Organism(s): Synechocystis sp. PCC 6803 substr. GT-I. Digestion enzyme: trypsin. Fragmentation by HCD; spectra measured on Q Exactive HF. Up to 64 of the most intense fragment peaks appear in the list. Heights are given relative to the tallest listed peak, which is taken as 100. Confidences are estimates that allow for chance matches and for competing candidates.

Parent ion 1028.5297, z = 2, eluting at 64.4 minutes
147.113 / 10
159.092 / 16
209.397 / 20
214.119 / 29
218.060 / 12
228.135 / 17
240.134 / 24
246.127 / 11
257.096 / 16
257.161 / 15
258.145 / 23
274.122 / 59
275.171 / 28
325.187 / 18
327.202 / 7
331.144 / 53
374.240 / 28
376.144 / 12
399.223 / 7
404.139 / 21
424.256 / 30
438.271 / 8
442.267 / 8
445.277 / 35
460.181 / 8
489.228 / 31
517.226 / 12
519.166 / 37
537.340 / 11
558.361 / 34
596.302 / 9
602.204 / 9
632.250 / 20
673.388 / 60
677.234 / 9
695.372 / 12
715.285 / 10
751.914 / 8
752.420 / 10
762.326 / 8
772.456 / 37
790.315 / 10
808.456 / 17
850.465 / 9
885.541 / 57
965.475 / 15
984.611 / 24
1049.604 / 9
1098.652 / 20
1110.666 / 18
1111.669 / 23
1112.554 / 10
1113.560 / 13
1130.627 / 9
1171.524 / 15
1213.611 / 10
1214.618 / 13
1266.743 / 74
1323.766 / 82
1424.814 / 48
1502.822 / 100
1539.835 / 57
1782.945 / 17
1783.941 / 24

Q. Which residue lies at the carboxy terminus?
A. Residue: lysine (K).

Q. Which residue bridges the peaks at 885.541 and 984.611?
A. The distance between the peaks is 99.070, which fits the residue mass of valine (V), 99.068.

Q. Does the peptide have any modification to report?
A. Yes - carbamidomethylation on C2.

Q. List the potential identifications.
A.
1. IC(+57.02)GWDTGPANVLVDLAVQK 99%

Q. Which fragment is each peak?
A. 147.113: y1; 159.092: imm W; 214.119: int(NV); 218.060: int(C(+57.02)G); 228.135: int(VQ); 246.127: a2; 257.161: y2-H2O; 258.145: y2-NH3; 274.122: b2; 275.171: y2; 327.202: int(NVL); 331.144: b3; 374.240: y3; 399.223: int(VDLA); 404.139: int(C(+57.02)GW); 445.277: y4; 460.181: int(GWDT); 489.228: a4; 517.226: b4; 519.166: int(C(+57.02)GWD); 558.361: y5; 632.250: b5; 673.388: y6; 715.285: b6-H2O; 762.326: a7; 772.456: y7; 790.315: b7; 885.541: y8; 984.611: y9; 1098.652: y10; 1171.524: b11; 1266.743: y12; 1323.766: y13; 1424.814: y14; 1539.835: y15; 1782.945: y17; 1783.941: y17 13C